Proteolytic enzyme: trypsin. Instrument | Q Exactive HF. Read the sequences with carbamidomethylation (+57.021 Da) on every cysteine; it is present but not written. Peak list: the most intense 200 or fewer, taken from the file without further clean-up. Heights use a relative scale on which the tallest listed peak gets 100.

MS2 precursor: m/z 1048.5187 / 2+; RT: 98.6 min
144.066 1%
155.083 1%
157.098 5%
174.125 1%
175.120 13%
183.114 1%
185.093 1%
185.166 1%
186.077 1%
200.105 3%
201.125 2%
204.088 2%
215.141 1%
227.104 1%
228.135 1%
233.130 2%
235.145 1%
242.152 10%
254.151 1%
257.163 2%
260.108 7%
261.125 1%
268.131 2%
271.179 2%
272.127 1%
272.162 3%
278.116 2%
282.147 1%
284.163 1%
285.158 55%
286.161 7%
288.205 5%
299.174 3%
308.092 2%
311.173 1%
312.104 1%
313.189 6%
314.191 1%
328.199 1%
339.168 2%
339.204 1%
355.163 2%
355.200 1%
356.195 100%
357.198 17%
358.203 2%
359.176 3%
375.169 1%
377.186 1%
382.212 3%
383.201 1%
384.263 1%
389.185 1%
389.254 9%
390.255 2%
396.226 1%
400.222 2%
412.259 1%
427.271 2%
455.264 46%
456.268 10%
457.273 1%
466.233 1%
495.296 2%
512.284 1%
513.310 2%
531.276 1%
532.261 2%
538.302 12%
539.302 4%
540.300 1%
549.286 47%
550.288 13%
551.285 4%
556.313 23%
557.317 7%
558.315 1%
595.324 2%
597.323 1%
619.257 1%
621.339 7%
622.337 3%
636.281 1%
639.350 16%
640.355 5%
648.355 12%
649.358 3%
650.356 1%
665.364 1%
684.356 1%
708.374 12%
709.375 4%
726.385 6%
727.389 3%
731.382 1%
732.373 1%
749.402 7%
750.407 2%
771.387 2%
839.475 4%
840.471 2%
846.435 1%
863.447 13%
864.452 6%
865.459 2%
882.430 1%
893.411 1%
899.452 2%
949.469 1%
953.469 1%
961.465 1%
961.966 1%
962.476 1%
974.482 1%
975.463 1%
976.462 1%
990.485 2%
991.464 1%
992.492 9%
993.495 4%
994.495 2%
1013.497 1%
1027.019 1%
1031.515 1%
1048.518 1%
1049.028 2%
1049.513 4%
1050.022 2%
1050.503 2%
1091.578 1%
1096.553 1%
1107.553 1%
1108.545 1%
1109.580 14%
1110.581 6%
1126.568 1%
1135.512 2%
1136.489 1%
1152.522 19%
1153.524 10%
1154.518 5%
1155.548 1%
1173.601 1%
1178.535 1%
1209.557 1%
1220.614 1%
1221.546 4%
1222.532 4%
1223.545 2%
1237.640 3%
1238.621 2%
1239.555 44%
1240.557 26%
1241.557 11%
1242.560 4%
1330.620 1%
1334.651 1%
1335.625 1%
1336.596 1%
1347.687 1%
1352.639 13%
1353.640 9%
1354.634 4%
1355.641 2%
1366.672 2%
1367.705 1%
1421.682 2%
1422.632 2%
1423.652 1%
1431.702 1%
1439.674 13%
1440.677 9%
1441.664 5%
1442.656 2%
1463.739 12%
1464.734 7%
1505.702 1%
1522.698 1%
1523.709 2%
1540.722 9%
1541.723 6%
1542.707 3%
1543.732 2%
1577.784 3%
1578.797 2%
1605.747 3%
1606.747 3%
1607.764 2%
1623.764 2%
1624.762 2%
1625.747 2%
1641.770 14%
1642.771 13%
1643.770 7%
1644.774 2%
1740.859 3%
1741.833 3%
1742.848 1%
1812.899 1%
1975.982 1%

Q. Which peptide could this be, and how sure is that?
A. [Carbamyl]-LQAVTTSLSCENTVCTLR
P(correct): 0.90
Competing matches: none found

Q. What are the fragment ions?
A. b1 at 157.10, y1 at 175.12, VT-H2O internal at 183.11, QA internal at 200.11, VT internal at 201.13, TL internal at 215.14, AVT-H2O internal at 254.15, a2 at 257.16, VC internal at 260.11, b2-NH3 at 268.13, y2-NH3 at 271.18, AVT internal at 272.16, b2 at 285.16, b2 M+1 at 286.16, y2 at 288.21, QAV internal at 299.17, a3 at 328.20, b3-NH3 at 339.17, b3 at 356.20, b3 M+1 at 357.20, b3 M+2 at 358.20, y3 at 389.25, y3 M+1 at 390.26, QAVT internal at 400.22, a4 at 427.27, b4 at 455.26, b4 M+1 at 456.27, b4 M+2 at 457.27, y4-H2O at 531.28, y4-NH3 at 532.26, b5-H2O at 538.30, b5-H2O M+1 at 539.30, y4 at 549.29, y4 M+1 at 550.29, b5 at 556.31, b5 M+1 at 557.32, b5 M+2 at 558.32, b6-H2O at 639.35, b6-H2O M+1 at 640.36, y5 at 648.36, y5 M+1 at 649.36, y5 M+2 at 650.36, b7-H2O at 726.39, b7-H2O M+1 at 727.39, y6-NH3 at 732.37, y6 at 749.40, y6 M+1 at 750.41, b8-H2O at 839.48, y7 at 863.45, y7 M+1 at 864.45, y7 M+2 at 865.46, y17-H2O++ at 961.47, y17-H2O++ M+1 at 961.97, y17-H2O++ M+2 at 962.48, y8-H2O at 974.48, y8-NH3 at 975.46, y8-NH3 M+1 at 976.46, y8 at 992.49, y8 M+1 at 993.50, y8 M+2 at 994.50, precursor++ at 1048.52, precursor++ M+1 at 1049.03, y9 at 1152.52, y9 M+1 at 1153.52, y9 M+2 at 1154.52, y10-H2O at 1221.55, y10-NH3 at 1222.53, y10-NH3 M+1 at 1223.55, y10 at 1239.56, y10 M+1 at 1240.56, y10 M+2 at 1241.56, y10 M+3 at 1242.56, y11-NH3 at 1335.63, y11 at 1352.64, y11 M+1 at 1353.64, y11 M+2 at 1354.63, y11 M+3 at 1355.64, y12 at 1439.67, y12 M+1 at 1440.68, y13-H2O at 1522.70, y13-H2O M+1 at 1523.71, y13 at 1540.72, y13 M+1 at 1541.72, y14-H2O at 1623.76, y14-H2O M+1 at 1624.76, y14 at 1641.77, y14 M+1 at 1642.77, y14 M+2 at 1643.77, y14 M+3 at 1644.77

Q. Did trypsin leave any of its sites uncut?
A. None present.

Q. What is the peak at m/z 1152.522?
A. The ion y9 gives the peak at m/z 1152.522; it corresponds to the last 9 residues (CENTVCTLR), charge 1+.

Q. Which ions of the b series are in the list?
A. b1, b2, b3, b4 and b5.